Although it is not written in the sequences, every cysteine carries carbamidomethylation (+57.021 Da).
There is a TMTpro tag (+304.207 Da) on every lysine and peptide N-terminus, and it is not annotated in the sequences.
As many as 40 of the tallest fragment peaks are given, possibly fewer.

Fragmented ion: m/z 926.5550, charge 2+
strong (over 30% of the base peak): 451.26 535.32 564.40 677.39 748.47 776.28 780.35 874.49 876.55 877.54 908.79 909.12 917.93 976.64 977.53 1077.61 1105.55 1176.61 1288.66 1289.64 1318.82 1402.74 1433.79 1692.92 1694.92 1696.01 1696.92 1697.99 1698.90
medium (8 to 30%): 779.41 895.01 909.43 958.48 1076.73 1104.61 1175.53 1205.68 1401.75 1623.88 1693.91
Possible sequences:
#1 DDLQTVQALLK [high]
Modified residues: only the fixed ones
Molecular formula: C70[13C]14H144N16[15N]4O25
Calculated mass: 1851.0963 Da
Mass error: -0.4 ppm
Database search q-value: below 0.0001
From protein: Nucleotide-binding protein KY5_4764c (KY5_4764c, A0A291QDT6)
Location: 138-148
Protein's organism: Streptomyces formicae
Residues whose order the peaks leave open: D1-D2, L3-Q4
Fragment assignments:
451.26 y1
535.32 b2
564.40 y2
677.39 y3
748.47 y4
776.28 b4
876.55 y5
877.54 b5
958.48 b6-H2O
976.64 b6
977.53 b6+i
1076.73 y7
1104.61 b7
1175.53 b8
1288.66 b9
1401.75 b10

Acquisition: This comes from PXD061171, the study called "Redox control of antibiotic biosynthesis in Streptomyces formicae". The sample was obtained from Streptomyces formicae. Recorded for this sample: material: whole-cell biomass; medium: SFM agar; time: 5 days growth. Digestion enzyme: trypsin. Instrument and fragmentation method: Orbitrap Eclipse, CID. The fragment scans are low resolution (about ±0.5 m/z).